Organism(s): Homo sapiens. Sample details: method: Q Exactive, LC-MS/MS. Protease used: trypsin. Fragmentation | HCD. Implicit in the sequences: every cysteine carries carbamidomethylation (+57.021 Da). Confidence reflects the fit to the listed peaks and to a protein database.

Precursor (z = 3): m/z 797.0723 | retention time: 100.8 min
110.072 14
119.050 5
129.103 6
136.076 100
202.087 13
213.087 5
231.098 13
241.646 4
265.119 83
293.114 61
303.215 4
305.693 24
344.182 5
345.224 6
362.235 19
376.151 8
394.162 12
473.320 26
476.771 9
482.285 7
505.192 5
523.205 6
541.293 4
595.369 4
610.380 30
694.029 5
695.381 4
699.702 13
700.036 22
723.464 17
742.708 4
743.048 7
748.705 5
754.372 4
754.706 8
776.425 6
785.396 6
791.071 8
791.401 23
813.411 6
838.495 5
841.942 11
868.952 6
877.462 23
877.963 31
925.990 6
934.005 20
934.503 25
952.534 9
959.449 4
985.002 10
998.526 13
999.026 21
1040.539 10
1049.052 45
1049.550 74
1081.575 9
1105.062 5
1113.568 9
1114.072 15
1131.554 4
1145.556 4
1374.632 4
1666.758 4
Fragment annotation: 303.215 = y2; 473.320 = y4; 610.380 = y5; 305.693 = y5(2+); 723.464 = y6; 362.235 = y6(2+); 838.495 = y7; 952.534 = y8; 476.771 = y8(2+); 1081.575 = y9; 541.293 = y9(2+); 776.425 = y13(2+); 841.942 = y14(2+); 877.462 = y15(2+); 934.005 = y16(2+); 998.526 = y17(2+); 1049.052 = y18(2+); 699.702 = y18(3+); 1113.568 = y19(2+); 293.114 = b2; 394.162 = b3; 523.205 = b4; 129.103 = y1-18; 868.952 = y15-17(2+); 1040.539 = y18-17(2+); 1105.062 = y19-17(2+); 376.151 = b3-18; 505.192 = b4-18; 265.119 = a2; 791.071 = parent-18(3+); 791.401 = parent-17(3+); 213.087 = int ET-18; 231.098 = int ET; 344.182 = int TEL; 110.072 = H immonium; 136.076 = Y immonium; 700.036 = y18(3+) 13C; 877.963 = y15(2+) 13C; 934.503 = y16(2+) 13C; 999.026 = y17(2+) 13C; 1049.550 = y18(2+) 13C; 1114.072 = y19(2+) 13C
Candidate: YETELAMRQSVENDIHGLRK - near certain, 99%
Mods: none | Precursor mass error: +4.0 ppm | Share of listed intensity explained: 87% | Bonds covered: 14 of 19 | Protein: Keratin, type I cytoskeletal 18 (KRT18, P05783) | Location: 168-187 | Taxon: Homo sapiens | Order not shown by the fragments: R8-V11, G17-L18, R19-K20